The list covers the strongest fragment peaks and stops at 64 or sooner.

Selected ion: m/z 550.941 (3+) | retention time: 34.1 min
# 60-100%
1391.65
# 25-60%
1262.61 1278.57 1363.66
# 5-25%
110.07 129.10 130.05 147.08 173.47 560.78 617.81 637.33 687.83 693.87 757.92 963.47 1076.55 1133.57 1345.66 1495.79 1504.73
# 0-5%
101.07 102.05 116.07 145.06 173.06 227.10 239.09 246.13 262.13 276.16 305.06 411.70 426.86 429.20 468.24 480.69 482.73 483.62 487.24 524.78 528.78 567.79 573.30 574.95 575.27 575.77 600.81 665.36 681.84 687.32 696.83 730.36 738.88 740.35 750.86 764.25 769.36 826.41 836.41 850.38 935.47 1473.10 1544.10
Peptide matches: {"LPEDRSQHLGEELQ": "near certain, 99%"}
Molecular formula: C69H111N21O26
Calculated monoisotopic mass: 1649.8009 Da
Matched intensity: 57%
Cleavages seen: 8 of 13
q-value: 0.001
Protein: ATP-binding cassette sub-family C member 4 (ABCC4, O15439)
Residues: 48-61
Taxon: Homo sapiens
Measured neutral mass: 1649.801 Da
Order not fixed by the main ion series: P2-Q7
What each peak is: Imm-Q 101.07, Imm-E 102.05, Imm-H 110.07, y1-NH3 130.05, y1 147.08, int. PE 227.10, int. LGEE 429.20, y8-H2O++ 468.24, y5 575.27, b12-H2O++ 687.32, y13++ 769.36, b7 826.41, a8 935.47, b8 963.47, b9 1076.55, b10 1133.57, b11 1262.61, a12 1363.66, b12 1391.65, b13 1504.73

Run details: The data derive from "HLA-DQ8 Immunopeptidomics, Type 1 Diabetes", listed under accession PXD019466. The sample was sourced from Homo sapiens. Peptides presented by HLA-DQ8 were immunopurified from one EBV-transformed B lymphoblastoid cell line to identify linear, spliced and modified peptides. The design is a single sample split into HPLC fractions, with no comparison between conditions. The sample: material: B lymphoblastoid cells (EBV-transformed), HLA-DQ8 immunopurified peptides; extract: anti-HLA-DQ immunoaffinity, acid elution. Digestion protocol: none (no protease). Spectra were acquired on Orbitrap Fusion.